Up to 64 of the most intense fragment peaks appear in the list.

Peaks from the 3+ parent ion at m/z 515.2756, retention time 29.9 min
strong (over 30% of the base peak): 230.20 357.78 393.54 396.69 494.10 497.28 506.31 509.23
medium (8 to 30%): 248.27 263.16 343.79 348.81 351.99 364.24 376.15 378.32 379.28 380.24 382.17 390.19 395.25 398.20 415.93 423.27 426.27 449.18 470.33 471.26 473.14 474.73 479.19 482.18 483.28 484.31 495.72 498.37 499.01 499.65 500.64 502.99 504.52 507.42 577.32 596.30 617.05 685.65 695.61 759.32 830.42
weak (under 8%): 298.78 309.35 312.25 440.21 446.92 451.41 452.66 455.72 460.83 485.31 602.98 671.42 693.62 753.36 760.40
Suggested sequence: (tmt)-IFSHAYFHHR (99%)
PTMs: a TMT 6/10/11-plex tag on the N-terminus; Formula: C71[13C]4H103N20[15N]O15; Precursor error: +0.2 ppm; Bond coverage: 6 of 9; Protein: MOB-like protein phocein (MOB4, Q9Y3A3); Residues: 166-175; Organism: Homo sapiens; Observed mass: 1542.805 Da; Residues whose order the peaks leave open: I1-S3, H9-R10
Fragment assignments: y4^2 at 298.78, y2 at 312.25, b4^2 at 357.78, y5^2 at 380.24, b5^2 at 393.54, y6^2 at 415.93, y3 at 449.18, b6^2 at 474.73, precursor-H2O^3 at 509.23, b3 at 577.32, y4 at 596.30, b8^2 at 617.05, y5 at 759.32, y5 iso1 at 760.40, y6 at 830.42

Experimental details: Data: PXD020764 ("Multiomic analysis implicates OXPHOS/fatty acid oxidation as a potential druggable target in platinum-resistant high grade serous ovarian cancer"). Biological source: Homo sapiens. Recorded for this sample: material: cells; health: high grade serous ovarian cancer; extract: acetyl-lysine peptide enrichment (acetylome); multiplexed conditions: cell line pairs (platinum-sensitive and resistant), carboplatin 8 h, 24 h or vehicle, plus bridge channel. Protease used: trypsin. Acquired on Orbitrap Fusion with CID. Fragment masses are of low resolution, good to about 0.5 m/z.